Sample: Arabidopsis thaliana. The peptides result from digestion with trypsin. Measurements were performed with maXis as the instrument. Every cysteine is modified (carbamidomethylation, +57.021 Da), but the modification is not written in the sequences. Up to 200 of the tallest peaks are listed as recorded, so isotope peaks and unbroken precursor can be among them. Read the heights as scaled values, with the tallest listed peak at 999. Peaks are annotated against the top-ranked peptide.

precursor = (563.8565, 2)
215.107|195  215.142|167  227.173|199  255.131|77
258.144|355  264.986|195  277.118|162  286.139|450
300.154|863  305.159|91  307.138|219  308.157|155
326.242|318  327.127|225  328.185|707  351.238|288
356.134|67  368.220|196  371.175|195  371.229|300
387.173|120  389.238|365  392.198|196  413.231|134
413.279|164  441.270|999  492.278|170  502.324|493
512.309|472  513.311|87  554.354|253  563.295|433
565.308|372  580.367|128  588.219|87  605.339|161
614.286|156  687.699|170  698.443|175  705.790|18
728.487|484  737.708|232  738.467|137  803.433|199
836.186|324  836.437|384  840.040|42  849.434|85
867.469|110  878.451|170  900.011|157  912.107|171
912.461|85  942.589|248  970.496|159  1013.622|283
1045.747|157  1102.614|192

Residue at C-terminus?
K (lysine).

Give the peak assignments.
{"389.238": "y3 +LEK", "502.324": "y4 +L", "728.487": "y6 +LL", "942.589": "y8 +DV", "1013.622": "y9 +A", "300.154": "b3 +IAD", "512.309": "b5 +VL", "738.467": "b7 +LL", "258.144": "y2-H2O", "371.229": "y3-H2O", "286.139": "internal-ADV", "326.242": "internal-VLL", "328.185": "internal-DVL", "441.270": "internal-DVLL", "513.311": "b5 iso1"}

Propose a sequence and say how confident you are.
- IADVLLLLEK, 99%